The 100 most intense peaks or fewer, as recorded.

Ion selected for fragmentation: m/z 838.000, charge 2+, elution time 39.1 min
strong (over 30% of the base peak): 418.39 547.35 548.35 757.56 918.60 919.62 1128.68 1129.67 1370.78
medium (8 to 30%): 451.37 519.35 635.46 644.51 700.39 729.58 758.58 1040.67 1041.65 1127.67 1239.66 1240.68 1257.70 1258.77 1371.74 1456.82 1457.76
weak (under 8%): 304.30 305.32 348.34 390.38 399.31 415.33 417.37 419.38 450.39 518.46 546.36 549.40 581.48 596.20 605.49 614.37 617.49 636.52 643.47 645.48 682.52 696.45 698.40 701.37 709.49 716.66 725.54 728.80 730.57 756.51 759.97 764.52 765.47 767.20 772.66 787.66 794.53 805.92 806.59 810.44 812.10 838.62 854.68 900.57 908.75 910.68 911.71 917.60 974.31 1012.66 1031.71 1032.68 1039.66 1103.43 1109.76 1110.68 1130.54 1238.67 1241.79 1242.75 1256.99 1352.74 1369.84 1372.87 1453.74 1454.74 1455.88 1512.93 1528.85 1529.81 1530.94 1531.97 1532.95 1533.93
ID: [iTRAQ8plex]-IEPIPGESPK[iTRAQ8plex]
Confidence: 99%
Calculated mass: 1673.9813 Da; Intensity explained: 64%; Cleavages seen: 9 of 9; Precursor neutral mass: 1673.985 Da
Fragment matches:
m/z 451.37: y1 +K[iTRAQ8plex]
m/z 635.46: y3 +SP
m/z 764.52: y4 +E
m/z 918.60: y6 +PG
m/z 1031.71: y7 +I
m/z 1128.68: y8 +P
m/z 1257.70: y9 +E
m/z 418.39: b1 +[iTRAQ8plex]-I
m/z 547.35: b2 +E
m/z 644.51: b3 +P
m/z 757.56: b4 +I
m/z 854.68: b5 +P
m/z 1040.67: b7 +GE
m/z 1127.67: b8 +S
m/z 617.49: y3-H2O
m/z 900.57: y6-H2O
m/z 1239.66: y9-H2O
m/z 1109.76: b8-H2O
m/z 390.38: a1
m/z 519.35: a2
m/z 729.58: a4
m/z 419.38: b1 isotope
m/z 636.52: y3 isotope
m/z 645.48: b3 isotope
m/z 758.58: b4 isotope
m/z 919.62: y6 isotope
m/z 1032.68: y7 isotope
m/z 1041.65: b7 isotope
m/z 1129.67: y8 isotope
m/z 1258.77: y9 isotope

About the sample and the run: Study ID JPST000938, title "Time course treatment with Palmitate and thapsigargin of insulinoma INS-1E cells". The specimen is from Rattus rattus. Sample conditions: material: INS-1E insulinoma cells; strain: INS-1E. Digestion enzyme: trypsin. Run on LTQ Orbitrap Velos, fragmented with CID. Fragment tolerance: 0.5 m/z.